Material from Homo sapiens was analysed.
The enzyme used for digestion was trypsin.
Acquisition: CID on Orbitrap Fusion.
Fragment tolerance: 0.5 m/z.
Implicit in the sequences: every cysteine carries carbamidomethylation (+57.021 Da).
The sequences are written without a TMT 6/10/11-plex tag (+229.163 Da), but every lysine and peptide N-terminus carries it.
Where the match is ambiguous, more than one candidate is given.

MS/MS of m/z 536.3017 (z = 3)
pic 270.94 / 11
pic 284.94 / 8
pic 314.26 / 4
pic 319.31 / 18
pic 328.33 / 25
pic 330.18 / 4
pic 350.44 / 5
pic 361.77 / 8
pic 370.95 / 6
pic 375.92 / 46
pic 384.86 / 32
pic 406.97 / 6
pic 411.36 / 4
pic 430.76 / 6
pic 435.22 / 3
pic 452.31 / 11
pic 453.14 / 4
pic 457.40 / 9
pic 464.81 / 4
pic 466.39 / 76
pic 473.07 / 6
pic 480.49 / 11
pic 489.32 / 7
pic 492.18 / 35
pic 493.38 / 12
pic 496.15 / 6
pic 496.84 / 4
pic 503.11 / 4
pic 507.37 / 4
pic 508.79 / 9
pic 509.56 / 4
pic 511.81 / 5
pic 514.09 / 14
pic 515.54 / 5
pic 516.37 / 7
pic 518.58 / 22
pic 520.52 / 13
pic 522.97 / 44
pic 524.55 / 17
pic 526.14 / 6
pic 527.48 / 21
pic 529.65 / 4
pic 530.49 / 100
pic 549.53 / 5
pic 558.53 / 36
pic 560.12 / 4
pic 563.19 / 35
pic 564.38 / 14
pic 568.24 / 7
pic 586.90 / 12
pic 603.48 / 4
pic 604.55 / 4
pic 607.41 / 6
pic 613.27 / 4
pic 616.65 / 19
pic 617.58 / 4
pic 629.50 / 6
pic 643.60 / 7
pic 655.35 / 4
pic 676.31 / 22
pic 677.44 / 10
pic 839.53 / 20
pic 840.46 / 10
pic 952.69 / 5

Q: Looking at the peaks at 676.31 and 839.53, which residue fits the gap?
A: Measured gap 163.22 versus residue mass 163.06: a match to tyrosine (Y).

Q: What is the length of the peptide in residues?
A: 12 residues.

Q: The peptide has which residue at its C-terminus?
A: Arginine (R)

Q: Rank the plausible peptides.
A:
- NSHSLYLAGIFR: 99%

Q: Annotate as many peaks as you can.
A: {"435.22": "y3 +IFR", "492.18": "y4 +G", "563.19": "y5 +A", "676.31": "y6 +L", "839.53": "y7 +Y", "520.52": "y9(2+) +SL", "568.24": "b3 +NSH", "284.94": "b3(2+)", "655.35": "b4 +S", "328.33": "b4(2+)", "384.86": "b5(2+) +L", "466.39": "b6(2+) +Y", "522.97": "b7(2+) +L", "558.53": "b8(2+) +A", "586.90": "b9(2+) +G", "457.40": "b6-H2O(2+)", "530.49": "precursor-H2O(3+)", "493.38": "y4 iso1", "564.38": "y5 iso1", "677.44": "y6 iso1", "840.46": "y7 iso1"}

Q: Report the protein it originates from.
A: Coatomer subunit gamma-2 (COPG2, Q9UBF2), residues 821 to 832.